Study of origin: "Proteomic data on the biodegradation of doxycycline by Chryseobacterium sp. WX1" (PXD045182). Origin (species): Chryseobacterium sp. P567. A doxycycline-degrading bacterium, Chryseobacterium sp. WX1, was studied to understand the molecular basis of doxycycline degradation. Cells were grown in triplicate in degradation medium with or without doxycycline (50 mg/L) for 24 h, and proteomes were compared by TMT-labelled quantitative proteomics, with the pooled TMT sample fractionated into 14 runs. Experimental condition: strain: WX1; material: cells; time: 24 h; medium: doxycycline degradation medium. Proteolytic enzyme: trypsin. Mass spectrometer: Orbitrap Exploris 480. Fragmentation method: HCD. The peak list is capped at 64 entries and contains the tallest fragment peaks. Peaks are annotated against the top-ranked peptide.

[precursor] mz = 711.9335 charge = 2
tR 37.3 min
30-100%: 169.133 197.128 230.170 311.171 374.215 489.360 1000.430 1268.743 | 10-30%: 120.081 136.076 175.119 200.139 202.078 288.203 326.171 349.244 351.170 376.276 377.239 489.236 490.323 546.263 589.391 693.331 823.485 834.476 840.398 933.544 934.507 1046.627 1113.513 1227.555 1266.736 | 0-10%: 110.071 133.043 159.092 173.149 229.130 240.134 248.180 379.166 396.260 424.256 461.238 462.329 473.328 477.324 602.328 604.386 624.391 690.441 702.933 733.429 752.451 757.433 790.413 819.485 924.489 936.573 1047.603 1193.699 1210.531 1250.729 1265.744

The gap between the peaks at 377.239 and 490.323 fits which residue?
The spacing of 113.084 matches leucine or isoleucine (L/I), whose residue mass is 113.084.

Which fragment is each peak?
[(376.276, "y(1) +K(tmt)"), (489.360, "y(2) +L"), (604.386, "y(3) +D"), (733.429, "y(4) +E"), (834.476, "y(5) +T"), (933.544, "y(6) +V"), (1046.627, "y(7) +L"), (377.239, "b(1) +(tmt)-F"), (490.323, "b(2) +L"), (589.391, "b(3) +V"), (690.441, "b(4) +T"), (819.485, "b(5) +E"), (934.507, "b(6) +D"), (349.244, "a(1)"), (462.329, "a(2)"), (702.933, "p-H2O²⁺"), (120.081, "imm(F)"), (230.170, "whole tag")]

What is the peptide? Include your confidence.
(tmt)-FLVTEDLK(tmt)
Conf.: 99%
Other possibilities: none in contention

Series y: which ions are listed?
y1, y2, y3, y4, y5, y6 and y7.

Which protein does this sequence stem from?
4-hydroxythreonine-4-phosphate dehydrogenase (AOB46_19295, A0A0N1KRI7, Chryseobacterium indologenes), residues 155 to 162; it is shared, with other genes numbering 3.

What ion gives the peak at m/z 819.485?
The signal at m/z 819.485 corresponds to b(5), namely the first 5 residues (FLVTE), charge 1+.